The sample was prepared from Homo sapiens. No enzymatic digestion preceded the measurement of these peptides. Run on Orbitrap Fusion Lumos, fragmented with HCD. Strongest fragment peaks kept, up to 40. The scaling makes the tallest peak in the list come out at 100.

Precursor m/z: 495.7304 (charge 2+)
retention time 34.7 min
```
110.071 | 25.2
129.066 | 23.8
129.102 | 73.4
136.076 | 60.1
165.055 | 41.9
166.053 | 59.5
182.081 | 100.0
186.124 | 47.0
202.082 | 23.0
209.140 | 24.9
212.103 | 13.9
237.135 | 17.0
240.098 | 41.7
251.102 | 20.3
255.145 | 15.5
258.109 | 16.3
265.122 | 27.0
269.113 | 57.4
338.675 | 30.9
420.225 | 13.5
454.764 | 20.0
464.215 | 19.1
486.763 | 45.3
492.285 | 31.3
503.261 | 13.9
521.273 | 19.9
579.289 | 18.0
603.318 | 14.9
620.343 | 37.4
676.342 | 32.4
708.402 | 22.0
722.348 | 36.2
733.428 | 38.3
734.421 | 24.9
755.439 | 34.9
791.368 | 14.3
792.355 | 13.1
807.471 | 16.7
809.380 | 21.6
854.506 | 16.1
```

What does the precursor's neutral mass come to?
Multiplying (m/z − 1.00728) by 2 gives a neutral mass of 989.446 Da.

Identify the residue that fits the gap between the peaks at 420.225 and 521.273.
The step is 101.048; threonine (T) has residue mass 101.048 and matches it.

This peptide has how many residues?
The peptide is 9 residues long.

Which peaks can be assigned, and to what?
182.08,y1
269.11,y2
186.12,b2
420.23,b4
521.27,b5
722.35,b7
809.38,b8
251.10,y2-H2O
255.15,b3-H2O
503.26,b5-H2O
791.37,b8-H2O
792.36,b8-NH3
136.08,imm Y

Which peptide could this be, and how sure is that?
GKSFTSNSY (prob. 98%)

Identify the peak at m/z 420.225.
m/z 420.225 represents b4, namely the first 4 residues (GKSF), charge 1+.